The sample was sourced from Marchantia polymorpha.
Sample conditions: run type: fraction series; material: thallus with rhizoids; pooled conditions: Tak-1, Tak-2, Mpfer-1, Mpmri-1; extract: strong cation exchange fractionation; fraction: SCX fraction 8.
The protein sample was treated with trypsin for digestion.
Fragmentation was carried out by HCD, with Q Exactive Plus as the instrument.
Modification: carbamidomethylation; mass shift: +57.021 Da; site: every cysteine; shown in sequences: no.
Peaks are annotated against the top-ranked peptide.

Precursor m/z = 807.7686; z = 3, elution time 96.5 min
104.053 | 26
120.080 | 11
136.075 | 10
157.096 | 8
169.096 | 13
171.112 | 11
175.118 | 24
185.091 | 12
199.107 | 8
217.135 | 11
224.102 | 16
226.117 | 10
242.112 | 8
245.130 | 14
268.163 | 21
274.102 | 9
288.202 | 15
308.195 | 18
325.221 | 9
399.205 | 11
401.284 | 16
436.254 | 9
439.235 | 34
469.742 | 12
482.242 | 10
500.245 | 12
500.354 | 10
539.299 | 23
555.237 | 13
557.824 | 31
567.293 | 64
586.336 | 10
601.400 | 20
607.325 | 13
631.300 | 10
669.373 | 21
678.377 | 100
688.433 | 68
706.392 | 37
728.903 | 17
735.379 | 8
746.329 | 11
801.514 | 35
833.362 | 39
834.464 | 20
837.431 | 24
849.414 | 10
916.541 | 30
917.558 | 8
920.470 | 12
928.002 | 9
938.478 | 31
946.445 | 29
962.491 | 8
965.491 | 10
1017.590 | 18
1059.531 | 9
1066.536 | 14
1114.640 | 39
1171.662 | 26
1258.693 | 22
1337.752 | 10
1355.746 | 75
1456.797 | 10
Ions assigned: 175.118 = y_1 | 288.202 = y_2 | 401.284 = y_3 | 500.354 = y_4 | 601.400 = y_5 | 688.433 = y_6 | 801.514 = y_7 | 916.541 = y_8 | 1017.590 = y_9 | 1114.640 = y_10 | 557.824 = y_10++ | 1171.662 = y_11 | 586.336 = y_11++ | 1258.693 = y_12 | 1355.746 = y_13 | 678.377 = y_13++ | 1456.797 = y_14 | 728.903 = y_14++ | 928.002 = y_18++ | 226.117 = b_3 | 436.254 = b_5 | 567.293 = b_6 | 735.379 = b_8 | 965.491 = b_10 | 1066.536 = b_11 | 669.373 = y_13-H2O++ | 539.299 = a_6 | 157.096 = int PS-CO | 169.096 = int AP | 171.112 = int AV | 185.091 = int PS | 199.107 = int TP | 224.102 = int PSG-H2O | 242.112 = int PSG | 268.163 = int PAV | 308.195 = int PPL | 399.205 = int MPAV | 439.235 = int PPLM | 555.237 = int PSGPTD | 607.325 = int PPLMPA | 104.053 = immonium M
Likeliest peptide: GAPPLMPAVMTPSGPTDLSTVLLR (confident, 99%)
Mods: none; Elemental formula: C107H181N27O32S2; Calculated mass: 2420.2807 Da; Mass error: +1.3 ppm; Intensity explained: 73%; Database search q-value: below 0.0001; Neutral mass: 2420.284 Da; Order not shown by the fragments: G1-P3, P4-L5, P7-A8, V9-M10
Apparently also in the isolation window: MLVYQDVITGDELLSDSFSYK, 3+, precursor 808.40. Ions: 245.130 = b_2 | 746.329 = y_6 | 833.362 = y_7 | 849.414 = b_7 | 946.445 = y_8 | 962.491 = b_8 | 1059.531 = y_9